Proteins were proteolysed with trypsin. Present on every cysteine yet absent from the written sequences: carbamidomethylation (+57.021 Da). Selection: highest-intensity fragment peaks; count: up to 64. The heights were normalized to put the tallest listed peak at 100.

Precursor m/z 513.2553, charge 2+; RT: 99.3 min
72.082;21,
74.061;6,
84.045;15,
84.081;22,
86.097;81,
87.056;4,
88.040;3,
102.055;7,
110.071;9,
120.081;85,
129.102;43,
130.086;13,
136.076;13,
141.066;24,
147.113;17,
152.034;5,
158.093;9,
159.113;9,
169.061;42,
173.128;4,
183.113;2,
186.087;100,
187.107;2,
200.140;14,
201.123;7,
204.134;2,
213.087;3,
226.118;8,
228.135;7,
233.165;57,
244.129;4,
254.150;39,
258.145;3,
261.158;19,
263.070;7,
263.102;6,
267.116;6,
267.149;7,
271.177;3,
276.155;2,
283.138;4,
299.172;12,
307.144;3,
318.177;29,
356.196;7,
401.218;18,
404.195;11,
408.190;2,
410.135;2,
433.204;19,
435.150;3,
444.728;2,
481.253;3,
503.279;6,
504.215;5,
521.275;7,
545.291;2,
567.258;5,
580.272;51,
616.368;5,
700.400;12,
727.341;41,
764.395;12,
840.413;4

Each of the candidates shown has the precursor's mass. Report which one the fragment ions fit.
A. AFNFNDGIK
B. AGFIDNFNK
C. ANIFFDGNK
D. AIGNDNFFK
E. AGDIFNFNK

Answer: C
Matches (b and y ions) = 1 for A, 2 for B, 8 for C, 2 for D and 2 for E.

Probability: 0.99
Assignments: 84.081 immonium K-NH3, 86.097 immonium L/I, 87.056 immonium N, 88.040 immonium D, 120.081 immonium F, 129.102 y(1)-H2O, 130.086 y(1)-NH3, 147.113 y(1), 158.093 a(2), 169.061 b(2)-NH3, 186.087 b(2), 200.140 NI-CO internal, 228.135 NI internal, 244.129 y(2)-NH3, 261.158 y(2), 263.102 FD internal, 271.177 a(3), 299.172 b(3), 318.177 y(3), 433.204 y(4), 580.272 y(5), 727.341 y(6)